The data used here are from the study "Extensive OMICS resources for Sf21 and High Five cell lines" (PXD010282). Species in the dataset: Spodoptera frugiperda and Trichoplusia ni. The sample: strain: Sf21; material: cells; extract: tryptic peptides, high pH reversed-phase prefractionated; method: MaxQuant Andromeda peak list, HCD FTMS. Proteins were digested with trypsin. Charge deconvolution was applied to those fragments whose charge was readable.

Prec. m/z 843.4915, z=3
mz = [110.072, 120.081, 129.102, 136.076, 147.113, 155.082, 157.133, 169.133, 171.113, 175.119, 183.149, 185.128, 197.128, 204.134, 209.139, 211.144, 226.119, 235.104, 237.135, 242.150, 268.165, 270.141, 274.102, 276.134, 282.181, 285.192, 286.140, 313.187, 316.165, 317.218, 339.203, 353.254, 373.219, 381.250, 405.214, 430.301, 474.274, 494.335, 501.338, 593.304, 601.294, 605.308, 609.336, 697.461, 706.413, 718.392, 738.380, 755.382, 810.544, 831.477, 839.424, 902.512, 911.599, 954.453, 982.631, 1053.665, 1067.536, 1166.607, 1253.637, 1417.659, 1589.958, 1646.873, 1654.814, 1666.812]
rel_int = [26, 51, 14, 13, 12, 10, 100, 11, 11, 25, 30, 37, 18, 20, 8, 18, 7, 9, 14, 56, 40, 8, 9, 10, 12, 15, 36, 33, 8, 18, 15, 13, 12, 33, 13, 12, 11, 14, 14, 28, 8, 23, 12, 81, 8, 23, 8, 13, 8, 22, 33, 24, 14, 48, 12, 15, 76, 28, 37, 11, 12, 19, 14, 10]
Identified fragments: 147.113 [y(1)+], 204.134 [y(2)+], 317.218 [y(3)+], 430.301 [y(4)+], 501.338 [y(5)+], 697.461 [y(7)+], 810.544 [y(8)+], 911.599 [y(9)+], 982.631 [y(10)+], 1053.665 [y(11)+], 1589.958 [y(16)+], 185.128 [b(2)+], 242.150 [b(3)+], 313.187 [b(4)+], 129.102 [y(1)-H2O+], 157.133 [a(2)+], 285.192 [a(4)+], 268.165 [PVA internal], 339.203 [PIQ internal], 381.250 [IPVA internal], 494.335 [PVALL internal], 110.072 [immonium H], 136.076 [immonium Y]
Leading candidate: AIGALNYVHPTPIQAATIPVALLGK
Confidence: 0.99
PTMs: none; Formula: C118H194N30O31; Bonds covered: 14 of 24; Neutral mass: 2527.453 Da; Order not shown by the fragments: A1-I2, L5-H9, P10-Q14, P19-V20